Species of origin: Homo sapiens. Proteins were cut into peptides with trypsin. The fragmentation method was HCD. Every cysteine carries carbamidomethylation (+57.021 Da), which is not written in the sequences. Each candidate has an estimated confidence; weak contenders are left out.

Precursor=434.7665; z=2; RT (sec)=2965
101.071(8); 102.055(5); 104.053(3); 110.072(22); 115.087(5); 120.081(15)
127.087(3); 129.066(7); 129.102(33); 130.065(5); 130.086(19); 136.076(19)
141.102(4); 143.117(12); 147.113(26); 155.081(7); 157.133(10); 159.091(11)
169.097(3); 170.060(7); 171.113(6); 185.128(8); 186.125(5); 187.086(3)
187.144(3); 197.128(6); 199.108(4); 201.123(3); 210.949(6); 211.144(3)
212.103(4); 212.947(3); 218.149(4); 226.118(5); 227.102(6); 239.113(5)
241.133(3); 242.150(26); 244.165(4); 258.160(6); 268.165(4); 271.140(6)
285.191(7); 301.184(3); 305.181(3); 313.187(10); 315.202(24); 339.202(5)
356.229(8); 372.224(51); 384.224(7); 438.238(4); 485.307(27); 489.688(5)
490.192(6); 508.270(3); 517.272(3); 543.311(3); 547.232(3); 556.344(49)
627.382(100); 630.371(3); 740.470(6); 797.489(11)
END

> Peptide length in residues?
The peptide has 10 residues.

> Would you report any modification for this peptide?
No, none to report.

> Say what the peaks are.
mz,ion
101.071,a2
127.087,int GP-CO
129.066,b2
129.102,y1-H2O
130.086,y1-NH3
141.102,int PA-CO
143.117,int GI-CO
147.113,y1
155.081,int GP
157.133,int IA-CO
169.097,int PA
171.113,int GI
185.128,int IA
201.123,y2-NH3
218.149,y2
226.118,int GPA
242.150,b3
268.165,int IGP
285.191,a4
313.187,b4
315.202,y3
339.202,int AIGP
356.229,a5
372.224,y4
384.224,b5
485.307,y5
556.344,y6
627.382,y7
740.470,y8
797.489,y9

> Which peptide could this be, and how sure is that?
AGIAAIGPAK 99%

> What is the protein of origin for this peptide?
Microtubule-associated protein 1B (MAP1B, P46821), residues 812 to 821.

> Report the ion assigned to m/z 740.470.
Ion: y8. m/z: 740.470. Corresponds to the last 8 residues (IAAIGPAK), charge 1+.

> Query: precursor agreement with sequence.
The calculated value is m/z 434.7662, and the resulting error is +0.7 ppm.

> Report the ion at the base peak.
At m/z 627.382 the ion is y7, which denotes the last 7 residues (AAIGPAK), charge 1+.